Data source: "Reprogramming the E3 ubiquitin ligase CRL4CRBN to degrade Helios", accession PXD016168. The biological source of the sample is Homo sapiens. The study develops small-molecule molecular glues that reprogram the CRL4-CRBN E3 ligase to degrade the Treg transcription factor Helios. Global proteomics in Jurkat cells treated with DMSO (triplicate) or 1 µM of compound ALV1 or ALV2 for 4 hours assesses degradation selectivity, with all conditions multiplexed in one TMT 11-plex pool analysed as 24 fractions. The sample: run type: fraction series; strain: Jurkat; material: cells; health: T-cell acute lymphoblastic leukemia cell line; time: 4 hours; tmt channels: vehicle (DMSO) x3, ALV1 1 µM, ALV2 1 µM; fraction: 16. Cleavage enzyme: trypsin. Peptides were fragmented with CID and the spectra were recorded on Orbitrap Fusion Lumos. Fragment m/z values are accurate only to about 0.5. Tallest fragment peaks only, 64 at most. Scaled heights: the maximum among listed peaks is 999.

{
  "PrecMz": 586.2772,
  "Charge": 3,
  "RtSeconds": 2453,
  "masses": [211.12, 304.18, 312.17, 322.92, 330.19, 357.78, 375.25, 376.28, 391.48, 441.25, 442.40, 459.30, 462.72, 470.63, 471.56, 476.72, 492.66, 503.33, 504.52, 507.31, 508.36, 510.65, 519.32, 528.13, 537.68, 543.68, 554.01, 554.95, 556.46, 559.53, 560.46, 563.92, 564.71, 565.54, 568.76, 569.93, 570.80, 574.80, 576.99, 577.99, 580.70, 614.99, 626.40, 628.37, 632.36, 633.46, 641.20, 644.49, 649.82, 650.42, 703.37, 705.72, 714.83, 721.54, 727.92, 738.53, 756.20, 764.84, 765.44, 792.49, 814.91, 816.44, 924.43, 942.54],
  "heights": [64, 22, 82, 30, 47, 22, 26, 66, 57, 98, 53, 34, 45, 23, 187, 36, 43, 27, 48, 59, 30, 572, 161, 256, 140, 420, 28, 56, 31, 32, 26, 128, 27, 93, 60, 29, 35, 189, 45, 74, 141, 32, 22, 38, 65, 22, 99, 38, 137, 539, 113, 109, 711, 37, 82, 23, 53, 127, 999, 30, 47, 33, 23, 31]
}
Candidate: [Acetyl]-SVTEEDLC[Carbamidomethyl]HHMK[TMT6plex]
Probability correct: 0.99
PTMs: acetylation on the N-terminus, carbamidomethylation on C8 and a TMT 6/10/11-plex tag on K12 | Molecular formula: C70[13C]4H118N19[15N]O25S2 | Mass error: -1.4 ppm | Cleavages seen: 9 of 11 | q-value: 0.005 | From protein: Kinesin-like protein KIF18A (KIF18A, Q8NI77) | Location: 2-13 | Protein's organism: Homo sapiens | Neutral mass: 1755.810 Da | Order not fixed by the main ion series: E5-D6, C8-H9
Ion assignments: b2-H2O 211.12 | b3-H2O 312.17 | b3 330.19 | y1 376.28 | b4-H2O 441.25 | b4 459.30 | y5^2+ 471.56 | y2 507.31 | y10^3+ 510.65 | y6^2+ 528.13 | y11^3+ 543.68 | p-H2O^3+ 580.70 | y8-H2O^2+ or y8-NH3^2+ 641.20 | y3 644.49 | y8^2+ 649.82 | b6 703.37 | y9^2+ 714.83 | y10^2+ 764.84 | b7 816.44